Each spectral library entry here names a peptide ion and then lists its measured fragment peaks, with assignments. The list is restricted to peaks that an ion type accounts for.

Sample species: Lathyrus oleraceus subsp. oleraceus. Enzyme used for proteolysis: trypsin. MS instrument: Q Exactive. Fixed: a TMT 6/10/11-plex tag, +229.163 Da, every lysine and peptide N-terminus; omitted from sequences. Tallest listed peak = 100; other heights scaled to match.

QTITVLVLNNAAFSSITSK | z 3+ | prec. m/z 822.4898
885.560[100%] [b6]; 772.476[82%] [b5];
984.628[45%] [b7]; 564.355[44%] [y3];
673.408[44%] [b4]; 754.466[39%] [b5-H2O];
230.170[38%] [cleaved tag]; 655.396[25%] [b4-H2O];
376.275[25%] [y1]; 463.308[24%] [y2];
851.502[19%] [y6]; 572.360[15%] [b3];
1396.839[13%] [b11]; 120.081[13%] [Imm-F];
459.277[13%] [b2]; 764.473[13%] [y5];
998.570[12%] [y7]; 677.439[11%] [y4];
1325.804[8%] [b10]; 1069.611[8%] [y8];
229.093[8%] [int. NN]; 358.229[7%] [b1];
1097.713[7%] [b8]; 300.130[7%] [int. NNA];
213.160[6%] [int. VL]; 185.165[6%] [int. VL-CO];
228.134[4%] [int. LN]; 744.482[4%] [a5];
186.087[4%] [int. NA]; 413.214[3%] [int. LNNA];
1379.811[3%] [b11-NH3]; 544.367[3%] [a3];
554.355[3%] [b3-H2O]; 342.177[3%] [int. LNN];
546.345[2%] [y3-H2O]
Posterior probability: 99%